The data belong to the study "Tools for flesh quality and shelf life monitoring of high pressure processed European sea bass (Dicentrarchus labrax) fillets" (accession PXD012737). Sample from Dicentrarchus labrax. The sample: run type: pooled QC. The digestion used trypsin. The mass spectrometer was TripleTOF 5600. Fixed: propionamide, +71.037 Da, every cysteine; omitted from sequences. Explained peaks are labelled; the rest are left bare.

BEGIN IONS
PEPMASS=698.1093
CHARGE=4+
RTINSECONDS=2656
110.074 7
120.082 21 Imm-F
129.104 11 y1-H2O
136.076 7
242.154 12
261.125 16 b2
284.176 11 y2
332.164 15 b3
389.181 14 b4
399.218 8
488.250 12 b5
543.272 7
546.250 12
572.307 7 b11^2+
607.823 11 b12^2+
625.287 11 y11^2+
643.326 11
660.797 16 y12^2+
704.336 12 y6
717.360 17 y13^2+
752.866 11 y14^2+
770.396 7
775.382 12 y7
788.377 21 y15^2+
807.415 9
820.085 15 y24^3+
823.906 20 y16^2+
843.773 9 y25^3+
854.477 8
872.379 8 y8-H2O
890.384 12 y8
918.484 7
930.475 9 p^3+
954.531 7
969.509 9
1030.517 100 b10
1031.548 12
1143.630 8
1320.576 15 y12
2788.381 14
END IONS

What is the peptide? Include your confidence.
  [Acetyl]-AFAGVLKDADIAAALAGCKDAGTFDHK - high, 90%

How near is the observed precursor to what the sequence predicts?
Taking 698.1036 as the calculated m/z, the error equals +8.1 ppm.

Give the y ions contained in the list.
y2, y6, y7, y8, y11, y12, y13, y14, y15, y16, y24 and y25.

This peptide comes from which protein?
Parvalbumin (LOC127356073, A0A8C4DZQ1), residues 2 to 28.

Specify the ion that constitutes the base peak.
You are looking at b10 at m/z 1030.517, which corresponds to the first 10 residues (AFAGVLKDAD), charge 1+.